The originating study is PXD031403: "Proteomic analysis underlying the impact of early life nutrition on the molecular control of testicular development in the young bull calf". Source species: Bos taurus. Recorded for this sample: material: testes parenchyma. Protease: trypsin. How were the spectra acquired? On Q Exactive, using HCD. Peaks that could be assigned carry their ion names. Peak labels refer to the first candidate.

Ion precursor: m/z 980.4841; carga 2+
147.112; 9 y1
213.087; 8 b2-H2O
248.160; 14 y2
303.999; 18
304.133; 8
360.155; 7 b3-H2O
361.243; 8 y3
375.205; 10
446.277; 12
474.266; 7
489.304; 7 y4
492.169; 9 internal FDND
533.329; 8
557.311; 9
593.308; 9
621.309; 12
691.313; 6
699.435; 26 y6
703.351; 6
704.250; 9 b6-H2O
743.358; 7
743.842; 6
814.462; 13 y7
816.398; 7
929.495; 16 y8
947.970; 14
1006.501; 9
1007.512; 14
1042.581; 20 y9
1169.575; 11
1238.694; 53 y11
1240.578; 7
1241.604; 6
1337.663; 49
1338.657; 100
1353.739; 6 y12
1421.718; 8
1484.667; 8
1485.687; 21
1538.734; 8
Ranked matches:
  ETFDNDPVLDDPLQITK, 99%
Molecular formula: C86H134N20O32; Calculated mass: 1958.9473 Da; Error: +3.2 ppm; Backbone bonds with an ion: 10 of 16; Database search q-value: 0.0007; Source protein: TBC1 domain family member 8B (TBC1D8B, F1MSJ6); Residues: 259-275; Organism: Bos taurus